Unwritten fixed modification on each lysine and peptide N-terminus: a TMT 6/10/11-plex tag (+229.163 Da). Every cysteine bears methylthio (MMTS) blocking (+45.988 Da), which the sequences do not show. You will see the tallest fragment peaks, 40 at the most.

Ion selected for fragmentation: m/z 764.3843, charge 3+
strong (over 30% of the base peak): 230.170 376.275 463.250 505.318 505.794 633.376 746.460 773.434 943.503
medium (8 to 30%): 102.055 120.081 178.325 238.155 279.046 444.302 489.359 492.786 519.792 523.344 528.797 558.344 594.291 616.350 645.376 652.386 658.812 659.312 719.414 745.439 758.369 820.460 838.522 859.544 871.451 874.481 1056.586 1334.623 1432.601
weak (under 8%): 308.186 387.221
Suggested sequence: LTNSQTS(ph)LCEILQEK
Probability correct: 98%
PTMs: phosphorylation on S7
Monoisotopic mass: 2290.1356 Da
Mass error: -2.0 ppm
Share of listed intensity explained: 67%
Backbone bonds with an ion: 10 of 14
Protein: Adenylate cyclase type 9 (Adcy9, P51830)
Species: Mus musculus
Neutral mass: 2290.131 Da
Annotation: 376.275 is y1 | 633.376 is y3 | 505.318 is y2 | 746.460 is y4 | 230.170 is cleaved tag | 773.434 is b5 | 943.503 is b7-H3PO4 | 1056.586 is b8-H3PO4 | 616.350 is y3-NH3 | 558.344 is b3 | 645.376 is b4 | 279.046 is int. CE | 859.544 is y5 | 1334.623 is b10-H3PO4 | 444.302 is b2 | 745.439 is a5 | 1432.601 is b10 | 874.481 is b6 | 102.055 is imm(E) | 308.186 is y3-H2O++

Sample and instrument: The analysed material came from Mus musculus. Sample details: strain: C57BL/6J; material: quadriceps muscle; extract: TiO2 phosphopeptide enrichment (acetyl-lysine flow-through); sex: female; mixed groups: young, aged, aged + Corylin, pooled reference. Proteolysis: trypsin. The instrument used was Orbitrap Fusion Lumos.